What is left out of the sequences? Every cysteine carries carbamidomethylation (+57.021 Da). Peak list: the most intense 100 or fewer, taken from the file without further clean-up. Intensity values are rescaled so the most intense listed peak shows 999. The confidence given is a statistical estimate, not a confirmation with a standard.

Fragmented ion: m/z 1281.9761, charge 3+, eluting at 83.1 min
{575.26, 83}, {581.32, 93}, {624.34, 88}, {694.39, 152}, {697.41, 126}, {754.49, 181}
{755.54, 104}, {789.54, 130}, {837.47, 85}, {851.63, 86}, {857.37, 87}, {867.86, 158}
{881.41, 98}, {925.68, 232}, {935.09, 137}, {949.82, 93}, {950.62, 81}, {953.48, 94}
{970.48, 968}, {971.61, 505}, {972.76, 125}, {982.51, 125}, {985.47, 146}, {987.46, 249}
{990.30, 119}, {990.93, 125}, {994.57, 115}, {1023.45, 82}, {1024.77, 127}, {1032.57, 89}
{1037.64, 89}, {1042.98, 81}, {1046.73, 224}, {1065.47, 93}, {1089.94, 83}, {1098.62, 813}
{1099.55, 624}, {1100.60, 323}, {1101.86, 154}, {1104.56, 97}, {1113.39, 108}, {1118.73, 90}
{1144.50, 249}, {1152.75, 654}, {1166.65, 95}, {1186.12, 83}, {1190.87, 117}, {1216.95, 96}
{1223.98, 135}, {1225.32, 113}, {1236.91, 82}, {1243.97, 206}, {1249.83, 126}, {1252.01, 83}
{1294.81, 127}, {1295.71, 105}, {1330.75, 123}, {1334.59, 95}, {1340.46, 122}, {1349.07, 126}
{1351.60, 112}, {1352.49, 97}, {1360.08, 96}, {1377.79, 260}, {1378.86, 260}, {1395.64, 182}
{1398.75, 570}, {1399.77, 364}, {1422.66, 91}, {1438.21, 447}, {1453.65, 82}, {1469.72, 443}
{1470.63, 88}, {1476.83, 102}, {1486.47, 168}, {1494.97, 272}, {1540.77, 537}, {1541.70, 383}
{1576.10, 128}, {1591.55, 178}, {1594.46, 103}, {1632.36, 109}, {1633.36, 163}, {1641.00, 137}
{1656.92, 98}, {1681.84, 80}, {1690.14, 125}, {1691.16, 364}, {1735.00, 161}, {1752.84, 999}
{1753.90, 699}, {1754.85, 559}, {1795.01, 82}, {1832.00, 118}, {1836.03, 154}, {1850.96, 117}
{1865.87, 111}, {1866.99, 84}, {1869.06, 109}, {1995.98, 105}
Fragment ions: 581.32 -> y4, 694.39 -> y5, 754.49 -> b6, 755.54 -> b6 M+1, 837.47 -> b7-H2O, 857.37 -> y6, 925.68 -> b16^2+, 953.48 -> b8-NH3, 970.48 -> b8, 971.61 -> b8 M+1, 985.47 -> y7, 990.30 -> b17^2+, 1037.64 -> b18-H2O^2+, 1046.73 -> b18^2+ or y17-H2O^2+, 1098.62 -> b9, 1099.55 -> y8, 1100.60 -> y8 M+1, 1152.75 -> b20^2+, 1223.98 -> b22^2+ or b31^3+, 1225.32 -> y20^2+, 1294.81 -> b11, 1295.71 -> b11 M+1, 1377.79 -> b12-H2O, 1378.86 -> b12-H2O M+1, 1398.75 -> y10, 1399.77 -> y10 M+1, 1438.21 -> y24^2+, 1469.72 -> y11, 1470.63 -> y11 M+1, 1540.77 -> y12, 1541.70 -> y12 M+1, 1576.10 -> b27^2+, 1632.36 -> b28^2+, 1690.14 -> b29^2+, 1735.00 -> b15, 1752.84 -> y14, 1753.90 -> y14 M+1, 1832.00 -> b16-H2O, 1865.87 -> y15 or y31^2+
Proposed peptide: LRNELQTDKPVTPLEDELPDAALWNQYLDYQR
Assignment confidence: near certain
Close rivals: none
Molecular formula: C171H263N45O56; Theoretical neutral mass: 3842.9115 Da; Matched intensity: 60%; Protein: Sugar phosphate phosphatase (CCDC170, A0A8V0XT60); Residues: 65-96; Measured neutral mass: 3842.906 Da

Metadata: Sample from Gallus gallus. The sample: material: spermatozoa. The digesting enzyme was trypsin. Data acquired on LTQ Orbitrap Velos. Low-resolution MS/MS; allow 0.5 m/z on fragment masses.